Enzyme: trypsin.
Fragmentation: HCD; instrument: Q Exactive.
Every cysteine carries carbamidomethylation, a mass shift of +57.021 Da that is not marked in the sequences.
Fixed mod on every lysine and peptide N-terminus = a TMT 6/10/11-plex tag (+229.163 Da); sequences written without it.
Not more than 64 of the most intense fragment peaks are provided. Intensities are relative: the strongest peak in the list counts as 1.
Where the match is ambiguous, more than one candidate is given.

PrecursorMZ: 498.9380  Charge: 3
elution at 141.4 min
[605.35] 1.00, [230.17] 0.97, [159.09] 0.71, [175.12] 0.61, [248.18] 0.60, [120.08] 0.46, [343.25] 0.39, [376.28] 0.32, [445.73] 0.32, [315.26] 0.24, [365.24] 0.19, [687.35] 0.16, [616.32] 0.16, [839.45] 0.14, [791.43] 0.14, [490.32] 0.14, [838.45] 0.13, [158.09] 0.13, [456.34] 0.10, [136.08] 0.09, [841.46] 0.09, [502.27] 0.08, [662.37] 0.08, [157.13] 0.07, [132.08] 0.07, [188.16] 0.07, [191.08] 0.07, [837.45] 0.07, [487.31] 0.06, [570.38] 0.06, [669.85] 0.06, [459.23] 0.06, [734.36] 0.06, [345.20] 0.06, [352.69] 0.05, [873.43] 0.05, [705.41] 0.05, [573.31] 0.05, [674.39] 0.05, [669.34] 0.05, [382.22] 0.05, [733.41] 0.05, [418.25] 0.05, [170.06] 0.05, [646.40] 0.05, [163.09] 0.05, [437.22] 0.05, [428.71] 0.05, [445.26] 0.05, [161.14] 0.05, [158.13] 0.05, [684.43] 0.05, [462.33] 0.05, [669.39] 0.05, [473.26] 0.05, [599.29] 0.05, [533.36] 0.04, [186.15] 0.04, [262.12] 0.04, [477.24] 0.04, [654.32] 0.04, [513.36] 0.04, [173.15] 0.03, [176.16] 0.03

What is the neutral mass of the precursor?
Applying (m/z − 1.00728) × 3 yields 1493.792 Da.

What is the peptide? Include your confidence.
{"LFDWANTSRR": 0.99}

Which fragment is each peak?
y1 (175.12) | y3 (418.25) | y6^2 (352.69) | y7^2 (445.73) | b1 (343.25) | b2 (490.32) | b3 (605.35) | b4 (791.43) | y1-17 (158.09) | y4-17 (502.27) | y5-17 (616.32) | y6-17 (687.35) | y7-17 (873.43) | y7-17^2 (437.22) | a1 (315.26) | a2 (462.33) | internal NTSR (459.23) | Imm-F (120.08) | Imm-W (159.09) | cleaved tag (230.17)

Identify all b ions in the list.
b1, b2, b3 and b4.

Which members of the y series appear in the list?
y1, y3, y6 and y7.